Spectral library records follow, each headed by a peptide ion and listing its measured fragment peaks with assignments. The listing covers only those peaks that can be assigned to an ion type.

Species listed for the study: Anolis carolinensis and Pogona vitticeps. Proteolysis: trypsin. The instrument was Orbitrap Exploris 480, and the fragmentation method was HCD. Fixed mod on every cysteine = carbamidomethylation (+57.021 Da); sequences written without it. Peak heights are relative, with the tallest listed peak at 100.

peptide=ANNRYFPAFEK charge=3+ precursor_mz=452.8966
- 120.081 <100.0> (Imm-F)
- 129.103 <22.8> (y1-18)
- 130.087 <12.8> (y1-17)
- 136.077 <21.1> (Imm-Y)
- 141.103 <8.8> (int(PA-28))
- 147.113 <21.2> (y1)
- 169.098 <24.4> (int(PA))
- 186.088 <4.2> (b2)
- 191.118 <5.7> (int(AF-28))
- 219.113 <3.8> (int(AF))
- 228.620 <3.1> (b4^2)
- 258.146 <10.2> (y2-18)
- 276.157 <14.2> (y2)
- 277.119 <6.0> (int(FE))
- 296.159 <50.2> (y5^2)
- 316.166 <15.3> (int(FPA))
- 369.690 <43.6> (y6^2)
- 385.198 <3.8> (int(NNR))
- 423.228 <19.4> (y3)
- 439.209 <5.0> (b4-17)
- 445.210 <12.6> (int(PAFE))
- 456.235 <19.8> (b4)
- 494.264 <19.3> (y4)
- 520.267 <5.4> (y8-18^2)
- 541.259 <3.4> (b9^2)
- 548.261 <4.6> (int(NNRY))
- 586.302 <5.8> (y9^2)
- 591.314 <71.0> (y5)
- 602.263 <6.0> (b5-17)
- 619.296 <24.3> (b5)
- 643.323 <10.5> (y10^2)
- 738.373 <18.9> (a6)
- 766.367 <13.4> (b6)
Reliability: near certain, 99%

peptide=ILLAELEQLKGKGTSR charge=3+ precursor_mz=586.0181
- 175.119 <21.4> (y1)
- 199.181 <76.8> (a2)
- 227.177 <49.0> (b2)
- 314.171 <19.1> (int(LAE))
- 420.218 <10.6> (y4)
- 552.308 <18.0> (y10^2)
- 605.341 <38.3> (y6)
- 608.853 <20.2> (y11^2)
- 673.375 <41.7> (y12^2)
- 708.896 <59.4> (y13^2)
- 733.438 <23.5> (y7)
- 756.421 <8.6> (y14-18^2)
- 756.929 <10.1> (y14-17^2)
- 765.438 <85.1> (y14^2)
- 765.941 <100.0> (y14^2 iso1)
- 821.976 <14.4> (y15^2)
- 822.483 <27.5> (y15^2 iso1)
- 974.570 <19.4> (y9)
Reliability: near certain, 99%

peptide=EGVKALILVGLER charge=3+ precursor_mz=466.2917
- 175.120 <16.1> (y1)
- 304.163 <6.0> (y2)
- 417.246 <6.7> (y3)
- 474.268 <100.0> (y4)
- 573.336 <55.4> (y5)
- 580.347 <18.3> (b6-18)
- 598.360 <18.8> (b6)
- 686.424 <19.6> (y6)
- 693.433 <21.4> (b7-18)
- 711.435 <22.3> (b7)
- 824.530 <12.2> (b8)
Reliability: near certain, 99%

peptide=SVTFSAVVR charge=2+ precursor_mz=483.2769
- 120.081 <23.1> (Imm-F)
- 159.113 <97.4> (a2)
- 175.120 <16.0> (y1)
- 187.108 <35.4> (b2)
- 221.130 <29.7> (int(TF-28))
- 249.125 <8.8> (int(TF))
- 270.146 <6.5> (b3-18)
- 288.157 <6.3> (b3)
- 444.296 <9.7> (y4)
- 531.328 <57.2> (y5)
- 678.394 <40.5> (y6)
- 779.441 <100.0> (y7)
Reliability: near certain, 99%